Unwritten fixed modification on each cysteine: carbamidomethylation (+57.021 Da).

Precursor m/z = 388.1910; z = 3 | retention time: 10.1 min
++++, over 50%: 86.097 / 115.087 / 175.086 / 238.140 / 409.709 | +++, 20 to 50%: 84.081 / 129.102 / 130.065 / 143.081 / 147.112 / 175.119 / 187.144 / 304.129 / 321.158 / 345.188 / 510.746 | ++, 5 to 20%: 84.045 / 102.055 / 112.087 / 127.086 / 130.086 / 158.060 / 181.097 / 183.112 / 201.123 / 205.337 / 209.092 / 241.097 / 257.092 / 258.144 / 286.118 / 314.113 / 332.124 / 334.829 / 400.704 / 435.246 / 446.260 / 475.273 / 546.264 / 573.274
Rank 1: AAW[Oxidation]EVDSGRR
Reliability: 0.90
Runners-up: none
Modifications: oxidation on W3
Elemental formula: C48H75N17O17
Calculated monoisotopic mass: 1161.5527 Da
Precursor error: -1.3 ppm
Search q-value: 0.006
Protein: Medium-chain specific acyl-CoA dehydrogenase, mitochondrial (Acadm, P45952)
Species: Mus musculus
Residues the ladder does not order: V5-D6, S7-R9
Interpreted peaks:
238.14 y4++
115.09 a2
409.71 y7++
175.12 y1
510.75 y8++
345.19 y6++
143.08 b2
84.05 E-H2O immonium
112.09 R-NH3 immonium
400.70 y7-H2O++
546.26 y9++
475.27 y4
102.06 E immonium

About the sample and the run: Sample source (organism): Mus musculus. Sample details: genotype: wild type; treatment: IgG control pull-down. The enzyme used for digestion was trypsin. The peptide ions were fragmented by HCD; the mass spectrometer was Q Exactive.